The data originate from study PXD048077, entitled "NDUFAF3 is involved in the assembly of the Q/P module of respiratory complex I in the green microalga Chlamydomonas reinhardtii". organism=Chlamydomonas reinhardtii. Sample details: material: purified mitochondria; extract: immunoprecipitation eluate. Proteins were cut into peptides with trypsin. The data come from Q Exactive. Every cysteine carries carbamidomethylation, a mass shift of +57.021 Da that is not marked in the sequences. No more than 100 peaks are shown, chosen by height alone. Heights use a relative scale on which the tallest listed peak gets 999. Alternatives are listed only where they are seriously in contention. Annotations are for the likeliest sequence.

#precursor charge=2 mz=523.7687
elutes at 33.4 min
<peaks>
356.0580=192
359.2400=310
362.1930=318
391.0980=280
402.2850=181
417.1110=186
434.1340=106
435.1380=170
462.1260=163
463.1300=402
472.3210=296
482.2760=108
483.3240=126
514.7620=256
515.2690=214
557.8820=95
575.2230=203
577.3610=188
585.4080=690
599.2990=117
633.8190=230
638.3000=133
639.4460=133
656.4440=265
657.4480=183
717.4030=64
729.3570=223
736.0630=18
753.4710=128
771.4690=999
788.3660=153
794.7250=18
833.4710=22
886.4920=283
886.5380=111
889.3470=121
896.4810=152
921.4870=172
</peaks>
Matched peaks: y3 +ALR = 359.2400, y4 +L = 472.3210, y5 +L = 585.4080, y6 +A = 656.4440, y7 +D = 771.4690, y8 +D = 886.4920, b3 +CDD = 391.0980, b4 +A = 462.1260, b5 +L = 575.2230, y7-H2O = 753.4710, a4 = 434.1340, prec-H2O^2 = 514.7620, y6 M+1 = 657.4480
Assignment: CDDALLALR (0.99)
Modifications: only the fixed ones
Calculated mass: 1045.5226 Da
Intensity explained: 52%
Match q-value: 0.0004
Protein match: AAA+ ATPase domain-containing protein (CHLRE_17g747247v5, A0A2K3CS49)
Residues: 362-370
Taxon: Chlamydomonas reinhardtii
Neutral mass: 1045.523 Da